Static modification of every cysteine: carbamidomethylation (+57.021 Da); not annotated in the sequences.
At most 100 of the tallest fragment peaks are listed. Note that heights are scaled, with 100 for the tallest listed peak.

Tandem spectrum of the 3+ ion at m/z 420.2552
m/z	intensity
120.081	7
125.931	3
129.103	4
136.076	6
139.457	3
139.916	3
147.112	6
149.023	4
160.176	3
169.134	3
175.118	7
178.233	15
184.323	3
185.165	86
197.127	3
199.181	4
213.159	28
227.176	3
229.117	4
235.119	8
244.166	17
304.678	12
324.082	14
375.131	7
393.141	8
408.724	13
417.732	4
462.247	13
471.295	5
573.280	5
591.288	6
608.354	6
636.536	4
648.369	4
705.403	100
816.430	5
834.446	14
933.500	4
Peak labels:
y1+ 147.11
y2+ 244.17
y4+ 471.30
y5+ 608.35
y5++ 304.68
y6+ 705.40
y7+ 834.45
y7++ 417.73
y8+ 933.50
b2+ 213.16
y1-H2O+ 129.10
y7-H2O+ 816.43
y7-H2O++ 408.72
a2+ 185.17
int. IL-CO 199.18
int. IL 227.18
int. VE 229.12
int. PH 235.12
int. PHVQ 462.25
Interpretation: VILVEPHVQPK (almost certain, 99%)
PTMs: none | Bond coverage: 8 of 10 | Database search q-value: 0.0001 | Observed mass: 1257.744 Da

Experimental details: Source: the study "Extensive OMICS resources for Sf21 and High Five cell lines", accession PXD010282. The study's record names Spodoptera frugiperda and Trichoplusia ni. Proteins were digested with trypsin. Fragments with a clear isotope pattern were recalculated as singly charged ions.